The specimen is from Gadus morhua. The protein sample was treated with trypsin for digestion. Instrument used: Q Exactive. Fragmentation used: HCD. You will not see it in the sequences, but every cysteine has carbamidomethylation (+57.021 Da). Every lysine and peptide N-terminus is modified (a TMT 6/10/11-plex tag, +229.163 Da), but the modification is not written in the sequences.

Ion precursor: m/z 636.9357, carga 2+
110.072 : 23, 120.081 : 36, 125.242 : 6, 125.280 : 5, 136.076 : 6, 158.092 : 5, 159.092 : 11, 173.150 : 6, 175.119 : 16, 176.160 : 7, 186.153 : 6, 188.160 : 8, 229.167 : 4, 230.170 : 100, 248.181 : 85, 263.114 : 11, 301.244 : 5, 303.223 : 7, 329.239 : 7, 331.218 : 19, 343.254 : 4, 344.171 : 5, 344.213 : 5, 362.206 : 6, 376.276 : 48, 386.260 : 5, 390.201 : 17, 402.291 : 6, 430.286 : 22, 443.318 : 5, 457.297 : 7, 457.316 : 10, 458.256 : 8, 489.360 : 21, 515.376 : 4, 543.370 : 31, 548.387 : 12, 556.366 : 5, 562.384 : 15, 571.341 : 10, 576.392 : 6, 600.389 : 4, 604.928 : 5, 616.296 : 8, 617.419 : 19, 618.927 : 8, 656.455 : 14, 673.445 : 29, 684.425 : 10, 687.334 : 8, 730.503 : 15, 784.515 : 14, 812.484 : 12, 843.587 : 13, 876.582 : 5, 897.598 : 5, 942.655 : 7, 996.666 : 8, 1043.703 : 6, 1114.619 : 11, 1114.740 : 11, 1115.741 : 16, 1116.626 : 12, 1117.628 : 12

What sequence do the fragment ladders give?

With a charge of 2+, the precursor at m/z 636.9357 amounts to 1271.857 Da as a neutral molecule.

With water plus a proton (19.018) as the starting point, the y ladder from the C-terminus reads:
y1 376.276: +357.258 = K(+229.16)
y2 489.360: +113.084 = L/I
y3 617.419: +128.059 = Q
y4 730.503: +113.084 = L/I
y5 843.587: +113.084 = L/I
y6 942.655: +99.068 = V
The last y ion falls 330.21 short of MH+, which corresponds to T with the terminal +229.16

The b series goes from the N-terminus, and its starting value is a proton (1.007):
b1 331.218: +330.211 = T with the terminal +229.16
b2 430.286: +99.068 = V
b3 543.370: +113.084 = L/I
b4 656.455: +113.085 = L/I
b5 784.515: +128.060 = Q
b6 897.598: +113.083 = L/I
The last b ion falls 357.26 short of MH+ minus water, which corresponds to K(+229.16)

Peptide matched to the spectrum: TVLIQLK, computed mass 1271.858 Da. The masses do not tell L from I, so that choice is not read from the ladders.

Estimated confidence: 0.99
Peak annotations:
376.276,y1
489.360,y2
617.419,y3
730.503,y4
843.587,y5
942.655,y6
331.218,b1
430.286,b2
543.370,b3
656.455,b4
784.515,b5
897.598,b6
600.389,y3-17
303.223,a1
402.291,a2
515.376,a3
230.170,tag ion